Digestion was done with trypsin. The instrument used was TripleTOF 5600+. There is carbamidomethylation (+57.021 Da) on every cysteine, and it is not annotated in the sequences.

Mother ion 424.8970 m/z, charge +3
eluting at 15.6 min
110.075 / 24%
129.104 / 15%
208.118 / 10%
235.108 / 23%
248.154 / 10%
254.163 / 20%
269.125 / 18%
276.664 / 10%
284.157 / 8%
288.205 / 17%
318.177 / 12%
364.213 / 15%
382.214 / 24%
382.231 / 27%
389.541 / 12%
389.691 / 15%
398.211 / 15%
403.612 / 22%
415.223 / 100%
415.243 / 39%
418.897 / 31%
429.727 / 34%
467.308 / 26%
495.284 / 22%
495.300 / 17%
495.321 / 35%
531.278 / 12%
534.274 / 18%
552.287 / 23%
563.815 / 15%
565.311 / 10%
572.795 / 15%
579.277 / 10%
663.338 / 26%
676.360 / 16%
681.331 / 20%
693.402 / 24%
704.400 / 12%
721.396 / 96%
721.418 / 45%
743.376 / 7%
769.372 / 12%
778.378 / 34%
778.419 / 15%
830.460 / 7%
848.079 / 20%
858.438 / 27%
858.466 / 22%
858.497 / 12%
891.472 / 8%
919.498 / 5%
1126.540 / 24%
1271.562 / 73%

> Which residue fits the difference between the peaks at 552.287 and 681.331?
They sit 129.044 apart, and that matches glutamate (E) (residue mass 129.043).

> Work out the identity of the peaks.
y4 (415.223); b6 (721.396); b7^2 (429.727); y7 (778.378); p-18^3 (418.897); a4 (467.308); b3 (382.214); a6 (693.402); y5 (552.287); b7 (858.466); b2 (254.163); y6 (681.331); int(PGN) (269.125); b4 (495.300); b3-18 (364.213); y7^2 (389.691); y3 (318.177); y4^2 (208.118); b4^2 (248.154); y8 (891.472); a7 (830.460)

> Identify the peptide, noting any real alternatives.
RPQLPEHPGNK (0.99)

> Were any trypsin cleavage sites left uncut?
There are none.